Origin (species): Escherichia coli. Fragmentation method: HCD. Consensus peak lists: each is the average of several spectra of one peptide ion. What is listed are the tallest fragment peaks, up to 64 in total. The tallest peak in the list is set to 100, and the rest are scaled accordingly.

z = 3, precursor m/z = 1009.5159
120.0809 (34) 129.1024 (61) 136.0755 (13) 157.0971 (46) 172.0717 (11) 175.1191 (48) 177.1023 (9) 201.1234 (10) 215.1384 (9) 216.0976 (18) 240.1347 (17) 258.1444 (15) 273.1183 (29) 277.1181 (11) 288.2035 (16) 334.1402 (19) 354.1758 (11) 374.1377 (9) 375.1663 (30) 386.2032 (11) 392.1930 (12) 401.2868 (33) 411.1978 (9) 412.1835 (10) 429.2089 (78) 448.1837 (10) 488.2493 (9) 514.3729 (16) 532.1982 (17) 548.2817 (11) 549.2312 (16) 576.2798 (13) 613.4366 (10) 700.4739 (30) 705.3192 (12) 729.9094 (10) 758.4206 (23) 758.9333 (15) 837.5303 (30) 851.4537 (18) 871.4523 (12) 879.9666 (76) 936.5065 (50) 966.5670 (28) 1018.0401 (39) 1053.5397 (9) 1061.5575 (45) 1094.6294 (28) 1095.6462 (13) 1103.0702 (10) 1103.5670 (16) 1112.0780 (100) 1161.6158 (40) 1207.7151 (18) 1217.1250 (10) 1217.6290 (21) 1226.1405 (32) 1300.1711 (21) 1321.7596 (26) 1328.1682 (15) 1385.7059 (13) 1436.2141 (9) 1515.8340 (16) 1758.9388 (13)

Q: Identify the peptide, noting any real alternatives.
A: (carb)-LTNGFEVTSYIGGEGHNLQEHSVILIR
Assignment confidence: near certain, 99%
Competing matches: none found

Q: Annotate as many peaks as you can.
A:
y1 175.1191
y2 288.2035
y3 401.2868
y4 514.3729
y5 613.4366
y6 700.4739
y7 837.5303
y8 966.5670
y9 1094.6294
y10 1207.7151
y11 1321.7596
y12++ 729.9094
y13 1515.8340
y13++ 758.4206
y15++ 851.4537
y16 1758.9388
y16++ 879.9666
y17++ 936.5065
y18++ 1018.0401
y19++ 1061.5575
y20++ 1112.0780
y21++ 1161.6158
y22++ 1226.1405
y24++ 1328.1682
b1 157.0971
b2 258.1444
b4 429.2089
b5 576.2798
b6 705.3192
y16-NH3++ 871.4523
y20-H2O++ 1103.0702
y20-NH3++ 1103.5670
y22-H2O++ 1217.1250
y22-NH3++ 1217.6290
b2-H2O 240.1347
b3-H2O 354.1758
b4-H2O 411.1978
b4-NH3 412.1835
a1 129.1024
a5 548.2817
internal-NG 172.0717
internal-VT 201.1234
internal-TN 216.0976
internal-TNG 273.1183
internal-FE 277.1181
internal-GFE 334.1402
internal-NGFE 448.1837
imm F 120.0809
imm Y 136.0755
y13++ iso1 758.9333
y9 iso1 1095.6462

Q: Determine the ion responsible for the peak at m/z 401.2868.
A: The peak at m/z 401.2868 is assigned to y3, which represents the last 3 residues (LIR), charge 1+.